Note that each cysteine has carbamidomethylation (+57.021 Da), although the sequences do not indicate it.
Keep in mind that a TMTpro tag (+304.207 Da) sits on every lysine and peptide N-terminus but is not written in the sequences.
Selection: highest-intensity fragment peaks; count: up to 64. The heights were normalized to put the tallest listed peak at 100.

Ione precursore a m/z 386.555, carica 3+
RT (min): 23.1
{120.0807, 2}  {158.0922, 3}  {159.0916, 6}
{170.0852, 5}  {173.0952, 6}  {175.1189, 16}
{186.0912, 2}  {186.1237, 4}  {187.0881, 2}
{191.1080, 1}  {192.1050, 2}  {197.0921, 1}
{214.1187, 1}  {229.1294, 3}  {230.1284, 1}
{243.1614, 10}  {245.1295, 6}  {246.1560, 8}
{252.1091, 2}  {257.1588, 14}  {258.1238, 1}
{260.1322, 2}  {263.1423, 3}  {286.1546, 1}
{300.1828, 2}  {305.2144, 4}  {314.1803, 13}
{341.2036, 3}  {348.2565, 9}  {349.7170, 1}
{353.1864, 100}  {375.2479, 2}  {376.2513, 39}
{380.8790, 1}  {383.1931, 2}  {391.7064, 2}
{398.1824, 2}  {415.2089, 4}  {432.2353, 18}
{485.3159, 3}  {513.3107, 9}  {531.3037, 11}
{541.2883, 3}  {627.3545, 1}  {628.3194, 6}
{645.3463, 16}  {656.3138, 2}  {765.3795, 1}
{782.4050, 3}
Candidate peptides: {"AHNVWAR": "99%"}
Calculated monoisotopic mass: 1156.6426 Da
Share of listed intensity explained: 56%
Bond coverage: 6 of 6
Cleavage: one end was not made by the enzyme
Peak annotations: 175.1189 is y1, 246.1560 is y2, 432.2353 is y3, 531.3037 is y4, 645.3463 is y5, 782.4050 is y6, 391.7064 is y6(2+), 376.2513 is b1, 513.3107 is b2, 257.1588 is b2(2+), 627.3545 is b3, 314.1803 is b3(2+), 158.0922 is y1-NH3, 229.1294 is y2-NH3, 415.2089 is y3-NH3, 628.3194 is y5-NH3, 765.3795 is y6-NH3, 383.1931 is y6-NH3(2+), 348.2565 is a1, 485.3159 is a2, 380.8790 is precursor-NH3(3+), 186.1237 is int NV-CO, 214.1187 is int NV, 230.1284 is int WA-CO, 252.1091 is int HN, 258.1238 is int WA, 286.1546 is int VW, 159.0916 is imm W, 305.2144 is cleaved tag

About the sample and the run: Organism: Mus musculus. Sample conditions: extract: streptavidin-enriched biotinylated proteins; fraction: fraction 10. Protease for the digest: trypsin. Peptide fragmentation: HCD.